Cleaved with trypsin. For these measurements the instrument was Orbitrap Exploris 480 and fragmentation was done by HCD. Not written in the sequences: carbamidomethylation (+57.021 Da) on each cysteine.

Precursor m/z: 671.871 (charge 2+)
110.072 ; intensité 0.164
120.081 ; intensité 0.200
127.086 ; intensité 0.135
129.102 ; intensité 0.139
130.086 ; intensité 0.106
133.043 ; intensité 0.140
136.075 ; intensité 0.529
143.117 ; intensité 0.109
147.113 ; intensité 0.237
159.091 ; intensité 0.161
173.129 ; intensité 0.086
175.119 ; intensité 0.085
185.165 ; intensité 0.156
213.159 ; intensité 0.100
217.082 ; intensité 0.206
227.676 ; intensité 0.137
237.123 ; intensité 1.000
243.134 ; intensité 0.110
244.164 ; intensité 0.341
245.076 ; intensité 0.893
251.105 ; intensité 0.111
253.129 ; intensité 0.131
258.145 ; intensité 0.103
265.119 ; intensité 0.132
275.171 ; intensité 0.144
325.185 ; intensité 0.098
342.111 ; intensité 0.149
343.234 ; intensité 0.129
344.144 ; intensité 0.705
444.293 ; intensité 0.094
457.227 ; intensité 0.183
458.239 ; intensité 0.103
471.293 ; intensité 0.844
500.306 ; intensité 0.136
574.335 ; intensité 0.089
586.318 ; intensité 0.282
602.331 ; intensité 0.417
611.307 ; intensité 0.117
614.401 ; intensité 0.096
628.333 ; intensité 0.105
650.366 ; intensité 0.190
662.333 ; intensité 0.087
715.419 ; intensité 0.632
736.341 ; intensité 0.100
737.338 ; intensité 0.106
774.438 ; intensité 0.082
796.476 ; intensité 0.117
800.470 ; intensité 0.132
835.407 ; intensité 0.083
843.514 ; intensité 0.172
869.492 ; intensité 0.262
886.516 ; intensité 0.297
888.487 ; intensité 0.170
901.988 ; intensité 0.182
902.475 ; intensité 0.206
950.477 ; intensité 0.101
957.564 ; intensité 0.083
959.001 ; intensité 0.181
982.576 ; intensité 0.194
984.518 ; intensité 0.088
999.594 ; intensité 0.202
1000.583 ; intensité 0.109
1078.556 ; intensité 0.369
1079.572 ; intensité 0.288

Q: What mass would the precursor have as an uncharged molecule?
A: 1341.727 Da, found by subtracting 1.00728 from the m/z and multiplying the difference by 2.

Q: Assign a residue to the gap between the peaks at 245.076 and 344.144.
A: A gap of 99.068 fits valine (V), residue mass 99.068.

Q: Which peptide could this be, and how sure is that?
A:
- DEVLK[Carbamyl]IMPVQK (very likely)

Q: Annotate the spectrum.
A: 129.102 = y1-H2O, 130.086 = y1-NH3, 147.113 = y1, 185.165 = int VL-CO, 213.159 = int VL, 217.082 = a2, 245.076 = b2, 258.145 = y2-NH3, 275.171 = y2, 325.185 = int PVQ, 344.144 = b3, 457.227 = b4, 471.293 = y4, 500.306 = y8^2+, 602.331 = y5, 611.307 = b5-NH3, 628.333 = b5, 715.419 = y6, 869.492 = y7-NH3, 886.516 = y7, 982.576 = y8-NH3, 999.594 = y8

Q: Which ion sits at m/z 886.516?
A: That's y7 at m/z 886.516, in other words the last 7 residues (KIMPVQK), charge 1+.

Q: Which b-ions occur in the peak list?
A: b2, b3, b4 and b5.

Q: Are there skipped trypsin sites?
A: Count: 0.

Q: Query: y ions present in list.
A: y1, y2, y4, y5, y6, y7 and y8.